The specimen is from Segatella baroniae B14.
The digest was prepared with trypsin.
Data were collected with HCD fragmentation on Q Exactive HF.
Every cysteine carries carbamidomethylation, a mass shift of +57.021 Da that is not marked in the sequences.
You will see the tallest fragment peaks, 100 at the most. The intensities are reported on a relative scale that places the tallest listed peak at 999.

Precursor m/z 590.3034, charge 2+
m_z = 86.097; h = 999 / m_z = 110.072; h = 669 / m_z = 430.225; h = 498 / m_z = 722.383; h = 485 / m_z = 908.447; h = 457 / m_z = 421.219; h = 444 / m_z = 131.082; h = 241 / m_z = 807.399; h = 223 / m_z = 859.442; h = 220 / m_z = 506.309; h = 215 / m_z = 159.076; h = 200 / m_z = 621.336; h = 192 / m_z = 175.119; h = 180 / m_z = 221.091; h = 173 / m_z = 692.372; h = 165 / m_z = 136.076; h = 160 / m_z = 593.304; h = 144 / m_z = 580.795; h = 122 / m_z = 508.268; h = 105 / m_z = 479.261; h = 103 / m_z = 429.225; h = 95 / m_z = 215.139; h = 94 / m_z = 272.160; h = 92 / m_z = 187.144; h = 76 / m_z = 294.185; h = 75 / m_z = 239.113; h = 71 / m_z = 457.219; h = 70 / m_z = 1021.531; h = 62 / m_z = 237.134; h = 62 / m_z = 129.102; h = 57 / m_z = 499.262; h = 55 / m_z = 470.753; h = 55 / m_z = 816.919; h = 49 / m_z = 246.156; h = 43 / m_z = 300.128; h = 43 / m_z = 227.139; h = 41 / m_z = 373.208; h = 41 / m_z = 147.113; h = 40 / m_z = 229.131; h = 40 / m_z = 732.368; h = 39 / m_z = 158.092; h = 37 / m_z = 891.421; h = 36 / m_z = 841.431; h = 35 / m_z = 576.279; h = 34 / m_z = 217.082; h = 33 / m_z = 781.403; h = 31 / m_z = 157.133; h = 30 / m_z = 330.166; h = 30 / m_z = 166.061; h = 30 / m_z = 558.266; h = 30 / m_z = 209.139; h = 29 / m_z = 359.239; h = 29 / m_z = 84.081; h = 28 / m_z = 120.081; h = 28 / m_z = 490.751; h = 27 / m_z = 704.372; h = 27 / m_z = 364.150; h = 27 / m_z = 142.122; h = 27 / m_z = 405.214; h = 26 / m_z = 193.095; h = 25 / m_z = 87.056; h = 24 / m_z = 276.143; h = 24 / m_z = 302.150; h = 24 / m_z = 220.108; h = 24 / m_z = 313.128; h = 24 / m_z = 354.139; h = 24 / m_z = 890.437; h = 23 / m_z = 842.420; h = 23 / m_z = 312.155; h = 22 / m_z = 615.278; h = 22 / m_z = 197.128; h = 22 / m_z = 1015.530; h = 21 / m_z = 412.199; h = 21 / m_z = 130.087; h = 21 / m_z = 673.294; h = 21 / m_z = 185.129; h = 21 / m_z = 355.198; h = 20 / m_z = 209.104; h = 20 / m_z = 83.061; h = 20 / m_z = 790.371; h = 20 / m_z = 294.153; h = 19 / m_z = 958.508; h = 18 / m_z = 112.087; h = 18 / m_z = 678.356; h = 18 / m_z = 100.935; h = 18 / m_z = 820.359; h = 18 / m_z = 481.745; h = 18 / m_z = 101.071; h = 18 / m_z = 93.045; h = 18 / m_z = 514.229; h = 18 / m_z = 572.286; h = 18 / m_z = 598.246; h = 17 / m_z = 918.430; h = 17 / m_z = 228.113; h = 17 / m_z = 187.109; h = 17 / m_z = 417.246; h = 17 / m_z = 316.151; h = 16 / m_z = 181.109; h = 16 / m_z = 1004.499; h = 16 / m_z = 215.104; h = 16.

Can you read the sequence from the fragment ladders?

Given a precursor m/z of 590.3034 and a charge of 2+, the neutral mass equals 1178.592 Da.

y ladder as read from the C-terminus, with water plus a proton (19.018) as the base:
y1 147.113: +128.095 = K
y2 294.185: +147.072 = F
y4 479.261: +185.076 = a gap that fits A + N, or G + Q (order open)
y5 593.304: +114.043 = N
y6 692.372: +99.068 = V
y7 807.399: +115.027 = D
y8 908.447: +101.048 = T
y9 1021.531: +113.084 = L/I
Subtracting the last y ion from MH+: 158.07 = a gap that fits A + S, or G + T (order open)

In the b series, reading runs from the N-terminus and begins at a proton (1.007):
b2 159.076: +158.069 = a gap that fits A + S, or G + T (order open)
b3 272.160: +113.084 = L/I
b4 373.208: +101.048 = T

These steps get as far as {158.069}LTDVN{185.076}FK, leaving the gaps open. L stands for leucine or isoleucine, which have the same mass.

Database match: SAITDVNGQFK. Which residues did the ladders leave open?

158.069 = SA (calculated 158.069)
185.076 = GQ (calculated 185.080)
The whole peptide comes to 1178.593 Da, against 1178.592 measured.

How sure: confident
Fragment matches: Imm-L/I 86.097, y(8) 908.447, a(2) 131.082, y(7) 807.399, b(2) 159.076, y(6) 692.372, y(5) 593.304, y(4) 479.261, b(3) 272.160, y(2) 294.185, y(9) 1021.531, y(1)-H2O 129.102, internal NGQ 300.128, b(4) 373.208, y(1) 147.113, y(8)-NH3 891.421, y(5)-NH3 576.279, internal ITD 330.166, Imm-K-NH3 84.081, Imm-F 120.081, y(3)-NH3 405.214, Imm-N 87.056, y(8)-H2O 890.437, internal ITD-H2O 312.155, y(1)-NH3 130.087, b(4)-H2O 355.198, y(7)-NH3 790.371, Imm-Q 101.071, internal TDV 316.151, y(9)-NH3 1004.499
Probable second peptide in the scan: YGVHTDFIAR, charge 2, m/z 589.80; its peaks: y(1) 175.119, b(2) 221.091, y(2) 246.156, y(3) 359.239, b(4) 457.219, y(4) 506.309, b(5) 558.266, y(5) 621.336, b(6) 673.294, y(6) 722.383, b(7) 820.359, y(7) 859.442, y(8) 958.508, y(9) 1015.530